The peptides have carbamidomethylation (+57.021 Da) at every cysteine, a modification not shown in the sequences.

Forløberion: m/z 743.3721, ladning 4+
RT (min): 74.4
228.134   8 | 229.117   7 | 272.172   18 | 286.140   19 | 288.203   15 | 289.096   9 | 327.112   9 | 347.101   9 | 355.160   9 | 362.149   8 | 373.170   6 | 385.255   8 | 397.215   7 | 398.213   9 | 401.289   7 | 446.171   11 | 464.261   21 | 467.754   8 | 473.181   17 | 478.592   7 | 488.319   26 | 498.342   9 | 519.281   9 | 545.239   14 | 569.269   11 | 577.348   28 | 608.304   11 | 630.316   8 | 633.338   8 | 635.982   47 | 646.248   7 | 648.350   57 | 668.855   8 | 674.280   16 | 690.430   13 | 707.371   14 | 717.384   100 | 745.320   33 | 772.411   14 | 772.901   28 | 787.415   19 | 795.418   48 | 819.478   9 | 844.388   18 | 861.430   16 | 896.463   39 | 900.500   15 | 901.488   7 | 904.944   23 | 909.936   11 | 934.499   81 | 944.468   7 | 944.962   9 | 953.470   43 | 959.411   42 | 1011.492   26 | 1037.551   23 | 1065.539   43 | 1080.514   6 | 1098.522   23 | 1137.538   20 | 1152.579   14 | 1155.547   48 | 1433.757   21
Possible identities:
1. NIVHILEDMPSCQPALDHLCELLPR, probability 0.99
Mods: only the fixed ones
Chemical formula: C128H208N36O39S3
Calculated monoisotopic mass: 2969.4562 Da
Explained intensity: 54%
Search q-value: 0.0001
Protein match: NADPH--cytochrome P450 reductase (PSYICH_LOCUS1634, A0A9P0CGC0)
Position in protein: 448-472
Species: Psylliodes chrysocephalus
Precursor neutral mass: 2969.459 Da
Stretches of unproven order: N1-I2, V3-H4, C12-Q13, C20-E21, P24-R25
Peak labels: {"717.384": "y12^2", "934.499": "b8", "635.982": "y16^3", "953.470": "y16^2", "1065.539": "b9", "772.901": "y13-NH3^2", "577.348": "b5", "904.944": "y15^2", "1037.551": "y8", "1433.757": "y12", "464.261": "b4", "787.415": "y6", "272.172": "y2", "473.181": "int PSCQ", "861.430": "y14^2", "900.500": "y7", "1152.579": "y9", "772.411": "y13-H2O^2", "690.430": "b6", "519.281": "y8^2", "819.478": "b7", "289.096": "int CQ", "498.342": "y4", "944.962": "y16-NH3^2", "633.338": "y10^2", "228.134": "b2", "668.855": "y11^2", "385.255": "y3", "467.754": "b8^2", "229.117": "int LD", "478.592": "y12^3", "944.468": "y16-H2O^2"}
Probably co-isolated: VGECVEAVDLGSDTFCSLIR, 3+, precursor 743.02. Ions: b3 286.140, y2 288.203, y3 401.289, b4 446.171, y4 488.319, b5 545.239, y5 648.350, b6 674.280, b7 745.320, y6 795.418, b8 844.388, y7 896.463, b9 959.411, y8 1011.492, y9 1098.522, y10 1155.547

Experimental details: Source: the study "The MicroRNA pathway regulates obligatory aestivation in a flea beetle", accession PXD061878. Material from Psylliodes chrysocephalus was analysed. Conditions of this sample: material: whole body, adult females (pool of 4). Protein digestion was performed with trypsin. MS instrument: Q Exactive | fragmentation: HCD.